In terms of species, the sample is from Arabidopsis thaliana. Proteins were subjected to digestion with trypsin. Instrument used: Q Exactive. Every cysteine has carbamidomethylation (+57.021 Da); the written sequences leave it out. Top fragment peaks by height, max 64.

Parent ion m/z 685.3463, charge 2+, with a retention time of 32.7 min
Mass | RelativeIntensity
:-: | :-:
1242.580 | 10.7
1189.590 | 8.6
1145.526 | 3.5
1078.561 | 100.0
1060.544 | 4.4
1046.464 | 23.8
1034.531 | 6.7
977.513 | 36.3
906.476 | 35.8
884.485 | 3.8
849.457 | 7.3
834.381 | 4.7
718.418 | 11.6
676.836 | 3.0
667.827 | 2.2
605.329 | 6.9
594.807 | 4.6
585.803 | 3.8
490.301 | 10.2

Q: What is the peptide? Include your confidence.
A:
  YQTAGMLDTTLR	99%

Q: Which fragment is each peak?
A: 490.301: y4; 605.329: y5; 718.418: y6; 849.457: y7; 906.476: y8; 977.513: y9; 1078.561: y10; 1060.544: y10-H2O; 1189.590: y11-NH3; 594.807: y11-H2O^2+; 676.836: p-NH3^2+

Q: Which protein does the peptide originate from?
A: Glutamate NMDA receptor subunit epsilon-1, putative (DUF3598) (BFA1, F4J1U2), residues 164 to 175; the same sequence is also encoded elsewhere (other genes: 3).